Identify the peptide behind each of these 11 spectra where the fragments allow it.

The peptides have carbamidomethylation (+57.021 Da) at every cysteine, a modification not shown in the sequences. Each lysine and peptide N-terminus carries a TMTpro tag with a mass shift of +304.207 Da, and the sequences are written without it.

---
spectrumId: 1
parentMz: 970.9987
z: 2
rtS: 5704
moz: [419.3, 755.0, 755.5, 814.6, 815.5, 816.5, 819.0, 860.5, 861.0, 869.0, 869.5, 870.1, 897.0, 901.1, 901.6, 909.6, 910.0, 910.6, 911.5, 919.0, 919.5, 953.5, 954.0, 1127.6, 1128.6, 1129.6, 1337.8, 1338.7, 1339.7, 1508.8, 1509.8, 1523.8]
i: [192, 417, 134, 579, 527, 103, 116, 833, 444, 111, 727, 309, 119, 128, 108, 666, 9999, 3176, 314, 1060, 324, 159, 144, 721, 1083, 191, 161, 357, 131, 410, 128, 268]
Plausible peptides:
- NPAFDDYPLGLQTVS: 60%
- anything else: 40%
Annotated peaks: 1127.6 b(7), 814.6 y(8), 419.3 b(1)

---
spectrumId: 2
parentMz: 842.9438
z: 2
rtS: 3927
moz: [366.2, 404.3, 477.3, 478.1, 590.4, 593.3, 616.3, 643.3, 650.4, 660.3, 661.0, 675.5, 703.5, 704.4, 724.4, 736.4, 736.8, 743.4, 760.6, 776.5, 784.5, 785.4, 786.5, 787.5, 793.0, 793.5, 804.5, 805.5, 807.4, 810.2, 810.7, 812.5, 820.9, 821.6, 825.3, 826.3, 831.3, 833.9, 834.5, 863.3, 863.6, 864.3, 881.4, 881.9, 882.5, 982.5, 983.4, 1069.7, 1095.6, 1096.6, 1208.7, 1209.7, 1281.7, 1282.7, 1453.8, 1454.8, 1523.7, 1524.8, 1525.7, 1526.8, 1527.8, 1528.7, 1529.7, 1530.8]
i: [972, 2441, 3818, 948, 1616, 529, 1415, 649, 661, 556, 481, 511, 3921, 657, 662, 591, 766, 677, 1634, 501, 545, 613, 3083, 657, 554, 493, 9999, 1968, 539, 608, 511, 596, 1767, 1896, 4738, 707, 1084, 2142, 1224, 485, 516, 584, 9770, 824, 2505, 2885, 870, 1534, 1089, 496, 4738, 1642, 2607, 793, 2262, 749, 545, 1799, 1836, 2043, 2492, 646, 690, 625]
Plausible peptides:
- GDLLTPPAPDGDGR: 99%
Chemical formula: C66[13C]7H118N18[15N]2O25; Calculated mass: 1683.8753 Da
Annotated peaks: 804.5 b(5), 881.4 y(9), 1208.7 y(12), 703.5 b(4), 477.3 b(2), 786.5 b(5)-18, 982.5 y(10), 1281.7 b(10), 404.3 y(4), 1453.8 b(12), 833.9 p-18(2+), 805.5 b(5) iso1, 1209.7 y(12) iso1, 590.4 b(3), 1069.7 b(8), 616.3 y(6), 1095.6 y(11), 478.1 b(2) iso1, 983.4 y(10) iso1, 1282.7 b(10) iso1, 1454.8 b(12) iso1, 704.4 b(4) iso1, 784.5 y(8), 675.5 a(4), 776.5 a(5), 1096.6 y(11) iso1

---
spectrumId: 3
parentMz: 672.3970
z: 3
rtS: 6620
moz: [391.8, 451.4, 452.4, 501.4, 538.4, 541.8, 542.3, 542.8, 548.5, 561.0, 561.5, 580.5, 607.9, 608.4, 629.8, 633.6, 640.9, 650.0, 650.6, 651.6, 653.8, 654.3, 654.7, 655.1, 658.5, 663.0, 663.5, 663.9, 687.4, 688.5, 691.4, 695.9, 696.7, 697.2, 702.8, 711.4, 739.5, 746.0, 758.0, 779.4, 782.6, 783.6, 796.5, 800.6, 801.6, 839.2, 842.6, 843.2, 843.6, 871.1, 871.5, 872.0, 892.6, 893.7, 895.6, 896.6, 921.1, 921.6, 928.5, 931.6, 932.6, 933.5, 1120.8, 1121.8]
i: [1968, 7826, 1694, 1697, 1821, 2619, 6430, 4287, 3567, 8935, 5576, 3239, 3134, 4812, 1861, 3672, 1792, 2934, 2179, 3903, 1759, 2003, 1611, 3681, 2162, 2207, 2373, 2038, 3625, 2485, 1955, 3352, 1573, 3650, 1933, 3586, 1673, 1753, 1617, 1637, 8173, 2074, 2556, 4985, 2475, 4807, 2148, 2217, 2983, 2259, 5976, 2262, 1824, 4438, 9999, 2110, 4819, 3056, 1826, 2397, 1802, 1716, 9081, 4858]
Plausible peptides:
- TAAYAIPMLQLLLHR: 99%
Chemical formula: C87[13C]7H156N22[15N]2O22S; Calculated mass: 2014.1722 Da
Annotated peaks: 895.6 b(6), 1120.8 y(9), 561.0 y(9)(2+), 782.6 b(5), 1121.8 y(9) iso1, 921.1 b(14)(2+), 651.6 y(5), 711.4 b(4), 548.5 b(3), 843.6 b(13)-18(2+), 896.6 b(6) iso1, 783.6 b(5) iso1, 892.6 y(7), 538.4 y(4), 739.5 b(11)(2+)

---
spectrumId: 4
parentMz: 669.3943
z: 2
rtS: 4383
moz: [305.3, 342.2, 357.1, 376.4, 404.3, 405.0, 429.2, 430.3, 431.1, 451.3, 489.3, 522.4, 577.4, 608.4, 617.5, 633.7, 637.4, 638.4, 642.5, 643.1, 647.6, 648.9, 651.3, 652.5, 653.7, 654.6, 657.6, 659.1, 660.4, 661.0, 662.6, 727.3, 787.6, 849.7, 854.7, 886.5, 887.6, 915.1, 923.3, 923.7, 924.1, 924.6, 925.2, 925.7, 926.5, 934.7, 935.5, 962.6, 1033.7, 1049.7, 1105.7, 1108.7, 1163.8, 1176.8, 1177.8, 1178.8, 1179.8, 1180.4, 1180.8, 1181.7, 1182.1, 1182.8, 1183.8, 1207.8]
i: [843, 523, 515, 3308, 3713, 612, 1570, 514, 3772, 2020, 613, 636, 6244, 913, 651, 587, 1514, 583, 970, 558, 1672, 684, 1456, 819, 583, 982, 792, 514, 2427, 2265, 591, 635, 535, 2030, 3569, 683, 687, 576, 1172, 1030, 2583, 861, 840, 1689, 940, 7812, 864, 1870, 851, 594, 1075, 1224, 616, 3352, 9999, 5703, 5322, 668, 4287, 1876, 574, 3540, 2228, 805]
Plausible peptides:
- VGFLQISNR: 99%
Chemical formula: C54[13C]7H101N15[15N]2O16; Calculated mass: 1336.7788 Da
Annotated peaks: 934.7 y(8), 404.3 b(1), 376.4 y(3), 660.4 p-18(2+), 849.7 b(5), 962.6 b(6), 608.4 b(3), 935.5 y(8) iso1, 617.5 y(5), 1163.8 b(8), 489.3 y(4), 1049.7 b(7)

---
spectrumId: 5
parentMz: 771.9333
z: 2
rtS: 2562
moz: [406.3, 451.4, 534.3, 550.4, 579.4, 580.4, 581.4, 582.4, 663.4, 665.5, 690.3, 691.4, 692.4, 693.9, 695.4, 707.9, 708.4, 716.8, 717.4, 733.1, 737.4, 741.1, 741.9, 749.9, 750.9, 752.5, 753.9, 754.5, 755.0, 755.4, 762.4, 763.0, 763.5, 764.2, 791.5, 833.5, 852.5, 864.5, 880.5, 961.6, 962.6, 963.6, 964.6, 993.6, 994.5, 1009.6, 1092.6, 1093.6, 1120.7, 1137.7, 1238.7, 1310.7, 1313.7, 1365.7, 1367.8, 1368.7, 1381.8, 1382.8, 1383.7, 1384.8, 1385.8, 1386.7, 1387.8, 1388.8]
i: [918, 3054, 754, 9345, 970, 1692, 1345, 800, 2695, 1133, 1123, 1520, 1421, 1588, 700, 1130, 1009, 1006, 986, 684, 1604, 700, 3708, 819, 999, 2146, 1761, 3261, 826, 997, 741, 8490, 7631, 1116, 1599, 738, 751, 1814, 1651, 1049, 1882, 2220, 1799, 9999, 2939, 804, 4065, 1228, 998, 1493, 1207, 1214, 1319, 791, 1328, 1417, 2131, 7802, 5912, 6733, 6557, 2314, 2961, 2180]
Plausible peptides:
- TQEQSDVK: 99%
Chemical formula: C53[13C]14H113N13[15N]4O23; Calculated mass: 1541.8546 Da
Annotated peaks: 993.6 b(6), 550.4 y(2), 763.0 p-18(2+), 1092.6 b(7), 451.4 y(1), 994.5 b(6) iso1, 663.4 b(3), 752.5 y(4), 880.5 y(5), 791.5 b(4), 1137.7 y(7), 1093.6 b(7) iso1, 665.5 y(3), 1120.7 y(7)-17, 406.3 b(1), 1009.6 y(6), 534.3 b(2)

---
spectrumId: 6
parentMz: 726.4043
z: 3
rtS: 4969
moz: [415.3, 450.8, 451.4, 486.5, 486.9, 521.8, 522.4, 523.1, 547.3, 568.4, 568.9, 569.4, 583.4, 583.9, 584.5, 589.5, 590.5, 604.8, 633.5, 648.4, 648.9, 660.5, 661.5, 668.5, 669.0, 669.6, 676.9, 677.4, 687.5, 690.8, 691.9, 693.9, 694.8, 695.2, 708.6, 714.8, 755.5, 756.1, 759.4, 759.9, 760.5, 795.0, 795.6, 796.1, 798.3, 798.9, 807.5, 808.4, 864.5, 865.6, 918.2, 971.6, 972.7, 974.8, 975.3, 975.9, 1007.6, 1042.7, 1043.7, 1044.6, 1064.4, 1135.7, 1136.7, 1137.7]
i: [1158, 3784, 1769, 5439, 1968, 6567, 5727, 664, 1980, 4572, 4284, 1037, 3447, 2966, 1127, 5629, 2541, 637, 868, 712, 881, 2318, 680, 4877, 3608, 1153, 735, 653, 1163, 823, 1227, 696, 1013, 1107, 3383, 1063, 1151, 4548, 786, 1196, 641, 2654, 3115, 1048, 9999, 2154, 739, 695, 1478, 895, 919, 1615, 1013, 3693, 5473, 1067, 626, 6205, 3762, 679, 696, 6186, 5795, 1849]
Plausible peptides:
- AVGTPVAAAPSSGFAPGFLR: 90%
Chemical formula: C94[13C]7H158N24[15N]2O27; Calculated mass: 2176.1965 Da
Annotated peaks: 1042.7 b(9), 1135.7 y(11), 589.5 y(5), 568.4 y(11)(2+), 1043.7 b(9) iso1, 795.0 b(15)(2+), 590.5 y(5) iso1, 660.5 y(6), 971.6 b(8), 864.5 y(8), 759.9 b(14)(2+), 972.7 b(8) iso1, 865.6 y(8) iso1, 633.5 b(4), 807.5 y(7), 648.4 b(12)-18(2+), 661.5 y(6) iso1

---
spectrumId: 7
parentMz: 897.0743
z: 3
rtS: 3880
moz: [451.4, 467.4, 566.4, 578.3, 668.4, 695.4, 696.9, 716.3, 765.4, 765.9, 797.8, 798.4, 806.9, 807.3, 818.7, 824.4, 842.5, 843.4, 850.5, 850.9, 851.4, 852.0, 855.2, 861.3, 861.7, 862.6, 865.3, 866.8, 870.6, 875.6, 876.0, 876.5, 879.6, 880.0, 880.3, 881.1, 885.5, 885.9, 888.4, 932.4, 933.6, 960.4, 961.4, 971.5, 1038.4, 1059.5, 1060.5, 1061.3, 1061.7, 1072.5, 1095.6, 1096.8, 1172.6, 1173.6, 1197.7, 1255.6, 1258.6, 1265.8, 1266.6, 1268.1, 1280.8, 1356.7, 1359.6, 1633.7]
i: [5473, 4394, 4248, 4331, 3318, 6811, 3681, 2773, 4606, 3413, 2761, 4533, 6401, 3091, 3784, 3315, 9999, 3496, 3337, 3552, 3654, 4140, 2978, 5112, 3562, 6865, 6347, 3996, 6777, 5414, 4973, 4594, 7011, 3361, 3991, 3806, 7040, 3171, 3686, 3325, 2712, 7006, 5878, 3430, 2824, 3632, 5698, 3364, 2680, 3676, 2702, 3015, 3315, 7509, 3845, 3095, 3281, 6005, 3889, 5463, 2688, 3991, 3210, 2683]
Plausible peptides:
- ICPQEYTCCTTEM(ox)EDK: 99%
Chemical formula: C98[13C]14H179N23[15N]4O40S4; Calculated mass: 2688.2037 Da
Annotated peaks: 842.5 y(4), 1173.6 y(7), 879.6 y(11)(2+), 695.4 y(3), 451.4 y(1), 578.3 b(2), 566.4 y(2), 1356.7 b(8), 1072.5 y(6), 843.4 y(4) iso1, 971.5 y(5), 932.4 b(5), 797.8 y(10)(2+), 1095.6 b(6)

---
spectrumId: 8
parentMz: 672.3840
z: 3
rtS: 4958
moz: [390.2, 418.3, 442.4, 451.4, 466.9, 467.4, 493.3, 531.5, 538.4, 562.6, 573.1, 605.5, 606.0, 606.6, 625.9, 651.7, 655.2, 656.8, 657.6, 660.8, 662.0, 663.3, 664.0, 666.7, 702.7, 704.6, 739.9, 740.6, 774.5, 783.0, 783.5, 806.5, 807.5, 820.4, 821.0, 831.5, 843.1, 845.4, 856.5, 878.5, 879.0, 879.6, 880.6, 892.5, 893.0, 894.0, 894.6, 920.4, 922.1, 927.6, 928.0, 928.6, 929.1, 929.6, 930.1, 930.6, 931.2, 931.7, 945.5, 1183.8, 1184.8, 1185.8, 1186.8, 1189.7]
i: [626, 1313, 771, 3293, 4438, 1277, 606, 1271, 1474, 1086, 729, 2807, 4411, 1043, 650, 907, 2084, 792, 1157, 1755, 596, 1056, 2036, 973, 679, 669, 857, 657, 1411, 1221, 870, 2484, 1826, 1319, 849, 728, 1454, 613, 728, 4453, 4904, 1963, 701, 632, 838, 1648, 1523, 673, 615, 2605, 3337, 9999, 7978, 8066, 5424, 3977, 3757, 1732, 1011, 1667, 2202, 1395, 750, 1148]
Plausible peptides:
- AWEDYYKK: 90%
Chemical formula: C77[13C]21H146N14[15N]6O24; Calculated mass: 2014.1345 Da
Annotated peaks: 451.4 y(1), 605.5 y(4)(2+), 806.5 b(4), 820.4 y(7)(2+), 783.0 b(7)(2+), 663.3 a(3) or y(5)(2+), 666.7 p-18(3+)

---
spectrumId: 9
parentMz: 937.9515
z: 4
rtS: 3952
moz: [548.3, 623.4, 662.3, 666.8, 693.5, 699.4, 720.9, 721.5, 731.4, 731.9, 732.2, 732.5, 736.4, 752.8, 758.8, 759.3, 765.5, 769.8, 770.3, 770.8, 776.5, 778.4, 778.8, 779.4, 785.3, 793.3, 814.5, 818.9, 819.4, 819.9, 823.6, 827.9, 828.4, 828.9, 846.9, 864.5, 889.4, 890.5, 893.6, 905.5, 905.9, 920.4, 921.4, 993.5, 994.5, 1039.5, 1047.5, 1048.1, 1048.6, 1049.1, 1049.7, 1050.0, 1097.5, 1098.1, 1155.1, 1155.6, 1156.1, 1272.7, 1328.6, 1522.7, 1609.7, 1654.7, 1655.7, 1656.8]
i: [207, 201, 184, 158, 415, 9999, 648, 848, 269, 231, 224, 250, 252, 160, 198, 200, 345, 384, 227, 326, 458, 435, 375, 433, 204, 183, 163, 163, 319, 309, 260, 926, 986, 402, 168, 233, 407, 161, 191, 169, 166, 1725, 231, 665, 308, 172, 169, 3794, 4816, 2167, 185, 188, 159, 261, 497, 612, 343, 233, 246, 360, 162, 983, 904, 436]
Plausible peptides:
- GSSEQAESDNMDVPPEDDSKEGAGEQK: 90%
Chemical formula: C135[13C]21H249N35[15N]6O62S; Calculated mass: 3747.7839 Da
Annotated peaks: 699.4 y(14)(3+), 1048.1 y(14)(2+), 828.4 b(13)(2+), 1654.7 b(13), 1655.7 b(13) iso1, 993.5 b(7), 1155.1 y(16)(2+), 776.5 b(5)-17, 765.5 y(4), 994.5 b(7) iso1, 864.5 b(6)

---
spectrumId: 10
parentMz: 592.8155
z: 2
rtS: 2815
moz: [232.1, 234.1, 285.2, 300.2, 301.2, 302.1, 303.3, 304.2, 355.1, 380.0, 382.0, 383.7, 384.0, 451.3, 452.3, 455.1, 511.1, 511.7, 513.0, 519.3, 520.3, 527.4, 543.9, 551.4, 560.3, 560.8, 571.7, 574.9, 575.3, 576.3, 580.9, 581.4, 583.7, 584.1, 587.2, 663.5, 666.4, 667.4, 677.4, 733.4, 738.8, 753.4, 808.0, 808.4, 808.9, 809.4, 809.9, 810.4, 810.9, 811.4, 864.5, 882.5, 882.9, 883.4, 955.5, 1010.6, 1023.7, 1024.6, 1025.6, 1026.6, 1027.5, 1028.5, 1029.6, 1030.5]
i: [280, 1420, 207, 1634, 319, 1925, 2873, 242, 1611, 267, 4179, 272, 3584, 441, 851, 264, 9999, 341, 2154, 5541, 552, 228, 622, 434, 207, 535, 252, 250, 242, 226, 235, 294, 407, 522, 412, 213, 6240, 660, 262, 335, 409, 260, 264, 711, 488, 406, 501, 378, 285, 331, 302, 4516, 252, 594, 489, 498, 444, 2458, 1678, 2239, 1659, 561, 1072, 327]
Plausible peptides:
- FVDSEQR: 98%
Chemical formula: C45[13C]7H82N12[15N]2O17; Calculated mass: 1183.6158 Da
Annotated peaks: 666.4 b(3), 519.3 y(4), 882.5 b(5), 303.3 y(2), 452.3 b(1), 667.4 b(3) iso1, 520.3 y(4) iso1, 1010.6 b(6), 551.4 b(2), 733.4 y(6), 864.5 b(5)-18, 753.4 b(4)

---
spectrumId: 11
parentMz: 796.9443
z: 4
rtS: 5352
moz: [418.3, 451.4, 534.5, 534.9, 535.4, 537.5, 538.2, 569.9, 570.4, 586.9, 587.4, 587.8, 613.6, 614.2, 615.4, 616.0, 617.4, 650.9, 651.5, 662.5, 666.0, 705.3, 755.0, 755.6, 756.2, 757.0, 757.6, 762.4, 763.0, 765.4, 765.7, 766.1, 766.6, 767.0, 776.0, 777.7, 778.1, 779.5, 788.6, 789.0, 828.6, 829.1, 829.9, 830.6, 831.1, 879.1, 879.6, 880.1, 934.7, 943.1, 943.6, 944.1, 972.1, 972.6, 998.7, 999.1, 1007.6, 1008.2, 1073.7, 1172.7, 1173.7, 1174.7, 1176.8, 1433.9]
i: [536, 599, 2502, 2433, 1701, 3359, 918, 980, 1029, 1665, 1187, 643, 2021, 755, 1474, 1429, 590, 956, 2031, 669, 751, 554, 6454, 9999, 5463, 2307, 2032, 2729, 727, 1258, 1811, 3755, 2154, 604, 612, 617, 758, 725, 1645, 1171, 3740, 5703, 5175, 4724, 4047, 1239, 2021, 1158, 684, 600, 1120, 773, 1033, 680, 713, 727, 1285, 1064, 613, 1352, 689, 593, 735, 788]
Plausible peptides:
- FQYCVAVGAQTFPSVSAPSKK: 90%
Chemical formula: C127[13C]21H233N29[15N]6O39S; Calculated mass: 3183.7572 Da
Annotated peaks: 755.0 y(9)(2+), 828.6 y(10)(2+), 537.5 b(6)(2+), 534.5 y(4)(2+), 613.6 y(6)(2+), 765.7 b(11)(2+), 615.4 b(8)(2+), 1172.7 b(7), 879.1 y(11)(2+), 569.9 y(5)(2+), 650.9 b(9)(2+), 1173.7 b(7) iso1, 1073.7 b(6), 943.1 y(12)(2+), 451.4 y(1)

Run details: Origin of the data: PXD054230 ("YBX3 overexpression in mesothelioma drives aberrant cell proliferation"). The specimen is from Homo sapiens. Conditions of this sample: material: cultured cells; extract: OOPS interface (RNA-bound proteins); mixed conditions: mesothelioma patient-derived cell lines 7T, 8T, 13T and healthy primary control cells. Protease used: trypsin. Note that the data were acquired on Orbitrap Fusion Lumos with CID fragmentation. Expect fragment mass errors of up to 0.5 m/z.